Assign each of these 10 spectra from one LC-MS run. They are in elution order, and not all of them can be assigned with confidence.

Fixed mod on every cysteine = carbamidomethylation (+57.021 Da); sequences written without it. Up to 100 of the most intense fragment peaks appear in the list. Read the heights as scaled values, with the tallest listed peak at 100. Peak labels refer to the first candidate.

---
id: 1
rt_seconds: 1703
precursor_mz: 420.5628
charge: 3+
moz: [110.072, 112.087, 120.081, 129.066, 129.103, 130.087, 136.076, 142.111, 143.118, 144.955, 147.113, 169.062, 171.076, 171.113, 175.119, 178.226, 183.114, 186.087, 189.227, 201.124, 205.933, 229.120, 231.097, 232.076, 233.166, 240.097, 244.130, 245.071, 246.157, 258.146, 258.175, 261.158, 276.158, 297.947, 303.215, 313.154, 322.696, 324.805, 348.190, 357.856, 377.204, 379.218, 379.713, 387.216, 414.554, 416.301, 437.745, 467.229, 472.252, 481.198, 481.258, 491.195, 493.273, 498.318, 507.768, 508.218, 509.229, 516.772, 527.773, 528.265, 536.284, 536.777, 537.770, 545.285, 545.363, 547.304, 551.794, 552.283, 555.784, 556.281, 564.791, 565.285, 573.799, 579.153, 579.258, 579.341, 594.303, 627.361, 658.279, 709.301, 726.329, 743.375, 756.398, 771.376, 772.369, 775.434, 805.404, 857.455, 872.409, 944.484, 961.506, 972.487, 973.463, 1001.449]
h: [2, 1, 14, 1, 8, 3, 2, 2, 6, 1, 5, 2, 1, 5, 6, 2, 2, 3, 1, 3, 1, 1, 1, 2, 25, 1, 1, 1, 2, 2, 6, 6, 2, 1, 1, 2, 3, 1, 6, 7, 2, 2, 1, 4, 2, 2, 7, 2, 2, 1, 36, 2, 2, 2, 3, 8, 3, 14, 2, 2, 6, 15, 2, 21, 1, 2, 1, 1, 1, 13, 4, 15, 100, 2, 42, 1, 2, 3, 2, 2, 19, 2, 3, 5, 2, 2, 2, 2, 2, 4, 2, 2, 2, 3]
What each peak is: 175.12 -> y1 +R, 246.16 -> y2 +A, 258.18 -> y4^2 +LR, 322.70 -> y5^2 +E, 387.22 -> y6^2 +E, 437.75 -> y7^2 +T, 961.51 -> y8 +S, 481.26 -> y8^2, 545.29 -> y9^2 +Q, 573.80 -> y10^2 +G, 171.11 -> b2 +LG, 507.77 -> b9^2, 498.32 -> y4-17, 627.36 -> y5-17, 756.40 -> y6-17, 857.46 -> y7-17, 944.48 -> y8-17, 472.25 -> y8-18^2, 536.28 -> y9-18^2, 536.78 -> y9-17^2, 564.79 -> y10-18^2, 565.29 -> y10-17^2, 143.12 -> a2, 414.55 -> precursor-18^3, 186.09 -> int. GQ, 231.10 -> int. TE, 112.09 -> R-17 immonium
Ranking:
1. LGQSTEELRAR (prob. 0.95)
Chemical formula: C51H90N18O19
Precursor mass error: +2.9 ppm
Intensity explained: 49%
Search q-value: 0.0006
Cleavage: one end was not made by the enzyme

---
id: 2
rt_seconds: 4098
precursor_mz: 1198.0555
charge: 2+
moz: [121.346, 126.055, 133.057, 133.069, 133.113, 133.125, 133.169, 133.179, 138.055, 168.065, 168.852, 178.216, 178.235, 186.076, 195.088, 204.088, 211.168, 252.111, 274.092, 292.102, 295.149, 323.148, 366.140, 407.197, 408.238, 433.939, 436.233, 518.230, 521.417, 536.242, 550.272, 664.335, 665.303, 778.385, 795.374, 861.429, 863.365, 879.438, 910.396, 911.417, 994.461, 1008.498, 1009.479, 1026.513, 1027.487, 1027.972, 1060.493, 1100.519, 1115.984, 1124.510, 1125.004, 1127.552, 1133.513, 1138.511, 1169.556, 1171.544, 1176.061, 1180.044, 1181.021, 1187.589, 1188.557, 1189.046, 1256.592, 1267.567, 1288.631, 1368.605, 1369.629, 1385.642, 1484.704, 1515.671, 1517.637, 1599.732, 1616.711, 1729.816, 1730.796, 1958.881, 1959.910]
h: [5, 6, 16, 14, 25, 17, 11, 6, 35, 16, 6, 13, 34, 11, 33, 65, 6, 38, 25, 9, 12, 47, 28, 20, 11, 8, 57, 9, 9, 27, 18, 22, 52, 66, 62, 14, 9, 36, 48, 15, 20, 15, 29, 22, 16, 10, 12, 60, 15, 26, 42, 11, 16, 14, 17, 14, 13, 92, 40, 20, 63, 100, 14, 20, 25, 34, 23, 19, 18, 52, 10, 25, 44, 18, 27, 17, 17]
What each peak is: 407.20 -> y3 +MEK, 536.24 -> y4 +E, 664.34 -> y5 +K, 795.37 -> y6 +M, 910.40 -> y7 +D, 1009.48 -> y8 +V, 1138.51 -> y9 +E, 1267.57 -> y10 +E, 1368.61 -> y11 +T, 1515.67 -> y12 +F, 1616.71 -> y13 +T, 1729.82 -> y14 +L, 1958.88 -> y16 +ND, 1100.52 -> y19^2 +GAI, 195.09 -> b2 +GH, 252.11 -> b3 +G, 323.15 -> b4 +A, 436.23 -> b5 +I, 550.27 -> b6 +N, 665.30 -> b7 +D, 778.39 -> b8 +L, 879.44 -> b9 +T, 1026.51 -> b10 +F, 1127.55 -> b11 +T, 1256.59 -> b12 +E, 1385.64 -> b13 +E, 1484.70 -> b14 +V, 1599.73 -> b15 +D, 1730.80 -> b16 +M, 994.46 -> b18^2 +KE, 1124.51 -> b20^2 +ME, 518.23 -> y4-18, 1027.49 -> y17-18^2, 1027.97 -> y17-17^2, 861.43 -> b9-18, 1008.50 -> b10-18, 1115.98 -> b20-17^2, 408.24 -> a5, 1188.56 -> precursor-18^2, 1189.05 -> precursor-17^2, 1125.00 -> b20^2 iso1
Ranking:
1. GHGAINDLTFTEEVDMKEMEK with an M+1 precursor (prob. 0.99)
Chemical formula: C101H160N26O37S2
Intensity explained: 65%
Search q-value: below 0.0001

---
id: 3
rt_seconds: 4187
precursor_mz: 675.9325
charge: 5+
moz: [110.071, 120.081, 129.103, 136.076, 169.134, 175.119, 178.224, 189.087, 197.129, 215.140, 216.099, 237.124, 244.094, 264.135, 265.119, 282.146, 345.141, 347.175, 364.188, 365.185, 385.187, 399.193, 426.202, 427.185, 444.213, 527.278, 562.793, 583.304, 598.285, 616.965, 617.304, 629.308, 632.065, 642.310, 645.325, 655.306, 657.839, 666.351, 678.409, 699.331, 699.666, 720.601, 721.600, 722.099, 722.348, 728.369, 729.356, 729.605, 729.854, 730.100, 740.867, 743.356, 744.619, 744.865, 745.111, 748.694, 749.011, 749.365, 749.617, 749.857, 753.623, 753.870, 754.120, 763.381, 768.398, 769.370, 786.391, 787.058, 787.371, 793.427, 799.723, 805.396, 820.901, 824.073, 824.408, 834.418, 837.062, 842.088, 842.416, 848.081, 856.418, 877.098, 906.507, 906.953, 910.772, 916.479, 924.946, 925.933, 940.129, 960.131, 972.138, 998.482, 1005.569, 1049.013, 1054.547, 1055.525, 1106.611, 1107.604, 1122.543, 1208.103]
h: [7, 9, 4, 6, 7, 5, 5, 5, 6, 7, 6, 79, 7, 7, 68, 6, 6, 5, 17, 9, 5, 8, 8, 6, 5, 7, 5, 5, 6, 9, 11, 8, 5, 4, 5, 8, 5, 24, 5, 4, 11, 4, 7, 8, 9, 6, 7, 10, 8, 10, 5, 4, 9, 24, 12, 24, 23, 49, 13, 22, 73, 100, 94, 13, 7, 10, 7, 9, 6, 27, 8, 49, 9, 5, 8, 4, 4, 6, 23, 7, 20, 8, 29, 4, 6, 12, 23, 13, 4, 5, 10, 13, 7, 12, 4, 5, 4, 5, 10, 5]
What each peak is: 916.48 -> y7, 527.28 -> y8^2 +H, 562.79 -> y9^2 +A, 763.38 -> y12^2 +LCQ, 820.90 -> y13^2 +D, 856.42 -> y14^2 +A, 924.95 -> y15^2 +H, 616.97 -> y15^3, 998.48 -> y16^2 +F, 1049.01 -> y17^2 +T, 699.67 -> y17^3, 1122.54 -> y18^2 +F, 748.69 -> y18^3, 786.39 -> y19^3 +L, 805.40 -> y20^3 +G, 848.08 -> y21^3 +Q, 877.10 -> y22^3 +S, 910.77 -> y23^3 +T, 972.14 -> y25^3 +PS, 265.12 -> b2 +TY, 364.19 -> b3 +V, 645.33 -> b6 +PPS, 129.10 -> y1-18, 728.37 -> b7-18, 237.12 -> a2, 264.14 -> int. PPS-18, 282.15 -> int. PPS, 598.29 -> int. PPSTSQ, 110.07 -> H immonium, 120.08 -> F immonium, 136.08 -> Y immonium, 617.30 -> y15^3 iso1
Ranking:
1. TYVPPSTSQGLFTFHADLCQAHNEELQRK with an M+1 precursor (prob. 0.95)
Chemical formula: C148H224N42O47S
Intensity explained: 36%
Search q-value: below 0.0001

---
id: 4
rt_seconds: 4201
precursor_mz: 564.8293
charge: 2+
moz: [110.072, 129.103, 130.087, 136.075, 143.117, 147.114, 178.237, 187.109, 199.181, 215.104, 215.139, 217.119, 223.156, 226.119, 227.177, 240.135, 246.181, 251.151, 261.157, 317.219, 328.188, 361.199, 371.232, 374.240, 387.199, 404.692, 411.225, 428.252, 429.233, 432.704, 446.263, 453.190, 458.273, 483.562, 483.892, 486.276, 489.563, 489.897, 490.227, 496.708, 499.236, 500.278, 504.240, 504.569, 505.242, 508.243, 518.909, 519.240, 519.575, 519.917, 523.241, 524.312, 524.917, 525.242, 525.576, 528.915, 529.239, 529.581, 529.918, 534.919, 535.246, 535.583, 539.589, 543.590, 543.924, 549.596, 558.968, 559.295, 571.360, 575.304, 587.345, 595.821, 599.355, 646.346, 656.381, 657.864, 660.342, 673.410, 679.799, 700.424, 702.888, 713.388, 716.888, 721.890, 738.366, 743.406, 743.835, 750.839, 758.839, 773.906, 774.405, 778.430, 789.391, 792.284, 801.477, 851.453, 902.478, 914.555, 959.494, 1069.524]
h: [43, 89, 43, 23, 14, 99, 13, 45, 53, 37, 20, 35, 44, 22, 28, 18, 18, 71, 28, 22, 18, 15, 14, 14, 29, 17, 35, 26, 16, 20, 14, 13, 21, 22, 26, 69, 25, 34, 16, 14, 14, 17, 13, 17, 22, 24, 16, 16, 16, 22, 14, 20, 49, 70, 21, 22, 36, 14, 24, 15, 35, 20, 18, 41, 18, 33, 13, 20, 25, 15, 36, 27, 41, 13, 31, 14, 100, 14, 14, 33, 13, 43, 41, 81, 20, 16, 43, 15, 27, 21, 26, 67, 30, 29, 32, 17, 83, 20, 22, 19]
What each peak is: 217.12 -> y2 +PT, 587.35 -> y5 +IEK, 700.42 -> y6 +I, 801.48 -> y7 +T, 914.56 -> y8 +L, 215.10 -> b2 +DV, 328.19 -> b3 +L, 429.23 -> b4 +T, 411.23 -> b4-18, 524.31 -> b5-18, 187.11 -> a2
Ranking:
1. DVLTIIEKPT (prob. 0.65)

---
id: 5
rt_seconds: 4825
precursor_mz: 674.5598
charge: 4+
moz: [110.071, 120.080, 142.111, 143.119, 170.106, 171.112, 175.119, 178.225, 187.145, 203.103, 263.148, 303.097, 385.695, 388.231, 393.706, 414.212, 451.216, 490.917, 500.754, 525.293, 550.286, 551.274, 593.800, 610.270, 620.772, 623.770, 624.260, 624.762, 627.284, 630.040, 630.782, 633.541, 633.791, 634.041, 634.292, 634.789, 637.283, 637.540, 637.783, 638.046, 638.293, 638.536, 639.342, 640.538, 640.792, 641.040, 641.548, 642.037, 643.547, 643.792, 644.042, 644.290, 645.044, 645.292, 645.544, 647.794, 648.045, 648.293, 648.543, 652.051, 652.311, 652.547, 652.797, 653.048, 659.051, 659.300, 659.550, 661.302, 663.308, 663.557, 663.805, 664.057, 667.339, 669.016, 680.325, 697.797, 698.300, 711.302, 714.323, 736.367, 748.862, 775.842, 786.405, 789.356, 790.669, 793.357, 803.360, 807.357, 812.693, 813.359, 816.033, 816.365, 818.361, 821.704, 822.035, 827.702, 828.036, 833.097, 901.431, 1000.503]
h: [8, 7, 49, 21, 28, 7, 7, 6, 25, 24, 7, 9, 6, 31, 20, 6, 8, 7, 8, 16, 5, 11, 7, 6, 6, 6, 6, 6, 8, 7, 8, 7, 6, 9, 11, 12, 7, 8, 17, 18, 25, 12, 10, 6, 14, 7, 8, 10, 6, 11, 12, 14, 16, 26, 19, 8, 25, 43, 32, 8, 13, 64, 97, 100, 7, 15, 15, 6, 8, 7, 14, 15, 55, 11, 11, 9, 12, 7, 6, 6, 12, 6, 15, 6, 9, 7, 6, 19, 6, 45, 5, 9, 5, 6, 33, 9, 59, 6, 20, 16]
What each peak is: 175.12 -> y1 +R, 388.23 -> y3 +NV, 525.29 -> y4 +H, 263.15 -> y4^2, 639.34 -> y5 +N, 786.41 -> y6 +F, 393.71 -> y6^2, 901.43 -> y7 +D, 451.22 -> y7^2, 1000.50 -> y8 +V, 500.75 -> y8^2, 550.29 -> y9^2 +V, 593.80 -> y10^2 +S, 667.34 -> y11^2 +F, 490.92 -> y12^3 +H, 827.70 -> y20^3, 637.28 -> b16^3, 187.15 -> a2, 110.07 -> H immonium, 120.08 -> F immonium
Ranking:
1. TILDDLRTEDHFSVVDFNHNVR + an iron(III) ion in place of three protons (+52.911 Da) (site open) (prob. 0.90)

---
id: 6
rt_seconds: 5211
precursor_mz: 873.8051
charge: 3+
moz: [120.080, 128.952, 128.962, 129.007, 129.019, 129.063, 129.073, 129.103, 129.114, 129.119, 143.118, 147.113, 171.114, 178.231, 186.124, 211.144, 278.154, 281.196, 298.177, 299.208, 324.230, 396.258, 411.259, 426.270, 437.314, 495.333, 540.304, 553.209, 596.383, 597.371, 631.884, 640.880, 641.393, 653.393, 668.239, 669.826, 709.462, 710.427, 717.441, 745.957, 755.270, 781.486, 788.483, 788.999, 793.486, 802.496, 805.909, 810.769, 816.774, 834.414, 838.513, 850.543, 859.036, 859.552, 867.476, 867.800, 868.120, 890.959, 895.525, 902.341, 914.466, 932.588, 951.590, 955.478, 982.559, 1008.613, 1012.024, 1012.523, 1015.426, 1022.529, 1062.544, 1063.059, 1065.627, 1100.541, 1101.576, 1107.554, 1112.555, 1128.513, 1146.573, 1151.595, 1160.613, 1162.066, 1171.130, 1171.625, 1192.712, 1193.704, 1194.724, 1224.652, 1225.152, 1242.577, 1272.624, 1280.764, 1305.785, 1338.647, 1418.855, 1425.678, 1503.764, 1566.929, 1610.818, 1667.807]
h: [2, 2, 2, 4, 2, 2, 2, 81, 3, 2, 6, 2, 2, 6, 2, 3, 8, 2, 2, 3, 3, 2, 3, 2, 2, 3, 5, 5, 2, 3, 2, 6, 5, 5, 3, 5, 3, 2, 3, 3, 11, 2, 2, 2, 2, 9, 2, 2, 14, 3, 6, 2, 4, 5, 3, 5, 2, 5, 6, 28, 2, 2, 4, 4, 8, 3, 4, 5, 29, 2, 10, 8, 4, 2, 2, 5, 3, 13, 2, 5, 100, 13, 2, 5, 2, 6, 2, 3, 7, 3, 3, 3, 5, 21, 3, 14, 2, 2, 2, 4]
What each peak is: 147.11 -> y1 +K, 278.15 -> y2 +M, 553.21 -> y4 +CD, 668.24 -> y5 +D, 755.27 -> y6 +S, 902.34 -> y7 +F, 1015.43 -> y8 +I, 1128.51 -> y9 +I, 1338.65 -> y11 +PL, 669.83 -> y11^2, 1425.68 -> y12 +S, 1610.82 -> y14 +GK, 805.91 -> y14^2, 1667.81 -> y15 +G, 834.41 -> y15^2, 890.96 -> y16^2 +L, 955.48 -> y17^2 +E, 1012.02 -> y18^2 +L, 1062.54 -> y19^2 +T, 1160.61 -> y21^2 +PV, 1224.65 -> y22^2 +K, 816.77 -> y22^3, 171.11 -> b2 +GI, 299.21 -> b3 +K, 396.26 -> b4 +P, 495.33 -> b5 +V, 596.38 -> b6 +T, 709.46 -> b7 +L, 838.51 -> b8 +E, 951.59 -> b9 +L, 1008.61 -> b10 +G, 1065.63 -> b11 +G, 597.37 -> b12^2 +K, 1280.76 -> b13 +S, 640.88 -> b13^2, 745.96 -> b15^2 +PL, 802.50 -> b16^2 +I, 859.04 -> b17^2 +I, 1171.13 -> b22^2, 129.10 -> y1-18, 1151.60 -> y21-18^2, 281.20 -> b3-18, 631.88 -> b13-18^2, 793.49 -> b16-18^2, 143.12 -> a2, 867.48 -> precursor-18^3, 867.80 -> precursor-17^3, 186.12 -> int. GK, 211.14 -> int. PL, 298.18 -> int. PVT, 324.23 -> int. PLI, 411.26 -> int. PVTL, 426.27 -> int. KPVT, 437.31 -> int. PLII, 540.30 -> int. PVTLE, 653.39 -> int. PVTLEL, 120.08 -> F immonium, 1012.52 -> y18^2 iso1, 1171.63 -> b22^2 iso1, 1225.15 -> y22^2 iso1
Ranking:
1. GIKPVTLELGGKSPLIIFSDCDMK with an M+1 precursor (prob. 0.99)
Chemical formula: C117H196N28O35S2
Intensity explained: 79%
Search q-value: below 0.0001

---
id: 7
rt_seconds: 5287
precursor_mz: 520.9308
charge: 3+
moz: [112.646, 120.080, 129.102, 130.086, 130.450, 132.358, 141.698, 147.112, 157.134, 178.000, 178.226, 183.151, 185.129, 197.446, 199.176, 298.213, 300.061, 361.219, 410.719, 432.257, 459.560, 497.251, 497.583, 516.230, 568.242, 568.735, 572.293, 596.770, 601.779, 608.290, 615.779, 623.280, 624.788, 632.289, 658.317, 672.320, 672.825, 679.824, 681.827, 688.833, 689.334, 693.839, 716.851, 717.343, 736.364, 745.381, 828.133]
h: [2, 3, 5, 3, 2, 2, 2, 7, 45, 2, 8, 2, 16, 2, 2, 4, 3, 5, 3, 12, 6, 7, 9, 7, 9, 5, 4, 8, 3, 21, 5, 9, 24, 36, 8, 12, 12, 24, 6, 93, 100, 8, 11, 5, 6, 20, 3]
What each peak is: no assignments
Ranking: unassigned

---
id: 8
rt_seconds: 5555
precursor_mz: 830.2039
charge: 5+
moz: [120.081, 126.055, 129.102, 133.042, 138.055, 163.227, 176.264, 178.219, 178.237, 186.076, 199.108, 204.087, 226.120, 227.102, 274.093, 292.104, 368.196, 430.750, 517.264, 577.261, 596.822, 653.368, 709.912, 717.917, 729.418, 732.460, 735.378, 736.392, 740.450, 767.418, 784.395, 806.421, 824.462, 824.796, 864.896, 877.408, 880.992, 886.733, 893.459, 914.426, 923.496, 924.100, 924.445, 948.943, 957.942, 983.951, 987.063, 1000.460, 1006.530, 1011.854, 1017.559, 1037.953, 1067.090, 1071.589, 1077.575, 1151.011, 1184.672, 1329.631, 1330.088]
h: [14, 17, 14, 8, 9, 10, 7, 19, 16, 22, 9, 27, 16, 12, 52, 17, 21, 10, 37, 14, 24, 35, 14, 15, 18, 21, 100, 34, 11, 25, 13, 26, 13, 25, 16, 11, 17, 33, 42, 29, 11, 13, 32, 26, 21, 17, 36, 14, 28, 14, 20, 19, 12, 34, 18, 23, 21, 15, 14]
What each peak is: 735.38 -> y7, 368.20 -> y7^2, 806.42 -> y8 +A, 893.46 -> y9 +S, 1006.53 -> y10 +L, 1077.58 -> y11 +A, 923.50 -> y18^2, 864.90 -> b14^2, 914.43 -> b15^2 +V, 957.94 -> b16^2 +S, 1037.95 -> b17^2 +C, 1151.01 -> b19^2 +PE, 924.10 -> b23^3, 736.39 -> y15-18^2, 948.94 -> b16-18^2, 226.12 -> int. APG, 133.04 -> C(cam) immonium
Ranking:
1. LM[Oxidation]VESHHSLRDDYEVSCPELDQLVEAALSAPGVYGSR with an M+1 precursor (prob. 0.90)
Chemical formula: C177H277N49O62S2
Intensity explained: 36%
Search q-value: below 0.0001

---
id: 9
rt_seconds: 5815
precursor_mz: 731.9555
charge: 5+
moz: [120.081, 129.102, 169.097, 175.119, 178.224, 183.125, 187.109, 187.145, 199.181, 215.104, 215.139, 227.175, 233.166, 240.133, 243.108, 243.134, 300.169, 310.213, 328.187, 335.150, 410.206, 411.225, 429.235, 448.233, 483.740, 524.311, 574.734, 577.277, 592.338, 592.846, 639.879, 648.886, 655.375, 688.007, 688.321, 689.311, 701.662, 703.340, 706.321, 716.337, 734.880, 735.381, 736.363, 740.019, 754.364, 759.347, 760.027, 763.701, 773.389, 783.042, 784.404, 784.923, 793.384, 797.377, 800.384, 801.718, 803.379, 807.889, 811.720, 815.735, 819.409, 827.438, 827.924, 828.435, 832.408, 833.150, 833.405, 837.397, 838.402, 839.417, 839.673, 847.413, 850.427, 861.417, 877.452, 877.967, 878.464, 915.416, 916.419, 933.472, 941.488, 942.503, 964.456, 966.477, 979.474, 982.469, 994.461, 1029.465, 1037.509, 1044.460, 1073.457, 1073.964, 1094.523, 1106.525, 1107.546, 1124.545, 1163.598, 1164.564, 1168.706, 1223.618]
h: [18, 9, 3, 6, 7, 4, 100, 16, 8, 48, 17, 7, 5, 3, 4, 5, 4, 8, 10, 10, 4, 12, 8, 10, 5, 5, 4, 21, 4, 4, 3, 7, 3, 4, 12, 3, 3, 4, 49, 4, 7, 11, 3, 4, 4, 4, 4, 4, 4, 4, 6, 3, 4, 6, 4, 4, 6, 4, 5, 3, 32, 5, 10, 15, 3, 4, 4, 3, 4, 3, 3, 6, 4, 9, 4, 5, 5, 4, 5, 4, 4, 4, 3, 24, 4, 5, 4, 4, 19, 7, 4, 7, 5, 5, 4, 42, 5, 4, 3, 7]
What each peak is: 175.12 -> y1 +R, 335.15 -> y2 +C, 448.23 -> y3 +I, 577.28 -> y4 +E, 706.32 -> y5 +E, 819.41 -> y6 +L, 410.21 -> y6^2, 966.48 -> y7 +F, 483.74 -> y7^2, 1037.51 -> y8 +A, 1124.55 -> y9 +S, 1223.62 -> y10 +V, 1073.46 -> y18^2, 915.42 -> y24^3, 215.10 -> b2 +DV, 328.19 -> b3 +L, 429.24 -> b4 +T, 811.72 -> b22^3, 1106.53 -> y9-18, 411.23 -> b4-18, 524.31 -> b5-18, 187.11 -> a2, 169.10 -> int. PA, 187.15 -> int. LT-28, 199.18 -> int. II-28, 215.14 -> int. LT, 227.18 -> int. II, 243.11 -> int. NQ, 243.13 -> int. IE, 120.08 -> F immonium, 1073.96 -> y18^2 iso1
Ranking:
1. DVLTIIEKPTGSKQPAGCLENQVSAFLEEICR with an iron(III) ion in place of three protons (+52.911 Da) (unlocalised) (prob. 0.40)

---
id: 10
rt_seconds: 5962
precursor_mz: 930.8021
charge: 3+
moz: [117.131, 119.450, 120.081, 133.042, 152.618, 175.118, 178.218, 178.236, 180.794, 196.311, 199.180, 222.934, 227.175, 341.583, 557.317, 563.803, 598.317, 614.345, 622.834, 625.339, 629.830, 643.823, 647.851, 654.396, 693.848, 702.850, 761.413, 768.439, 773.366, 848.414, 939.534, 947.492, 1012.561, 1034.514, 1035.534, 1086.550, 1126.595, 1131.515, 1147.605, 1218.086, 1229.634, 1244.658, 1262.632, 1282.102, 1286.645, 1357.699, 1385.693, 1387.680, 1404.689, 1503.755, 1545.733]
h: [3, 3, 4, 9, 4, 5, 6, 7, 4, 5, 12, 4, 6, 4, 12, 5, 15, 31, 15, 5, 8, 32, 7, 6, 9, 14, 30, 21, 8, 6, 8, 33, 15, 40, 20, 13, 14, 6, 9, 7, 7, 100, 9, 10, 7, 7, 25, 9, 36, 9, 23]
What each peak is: 175.12 -> y1 +R, 557.32 -> y4 +PWV, 614.35 -> y5 +G, 761.41 -> y6 +F, 947.49 -> y7 +W, 1034.51 -> y8 +S, 1147.61 -> y9 +L, 1244.66 -> y10 +P, 622.83 -> y10^2, 1404.69 -> y11 +C, 702.85 -> y11^2, 1503.76 -> y12 +V, 1282.10 -> y21^2, 227.18 -> b2 +LL, 654.40 -> b6, 768.44 -> b7 +N, 1012.56 -> b9 +PF, 1126.60 -> b10 +N, 563.80 -> b10^2, 1286.65 -> b11 +C, 643.82 -> b11^2, 1385.69 -> b12 +V, 1545.73 -> b13 +C, 773.37 -> b13^2, 1387.68 -> y11-17, 693.85 -> y11-18^2, 199.18 -> a2, 1357.70 -> a12, 120.08 -> F immonium, 133.04 -> C(cam) immonium
Ranking:
1. LLEAARNPFNCVCPLSWFGPWVR with an M+1 precursor (prob. 0.99)
Chemical formula: C129H189N35O31S2
Intensity explained: 78%
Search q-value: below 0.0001

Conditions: Enzymatic digestion was performed using trypsin. Setup: Orbitrap Fusion Lumos, HCD.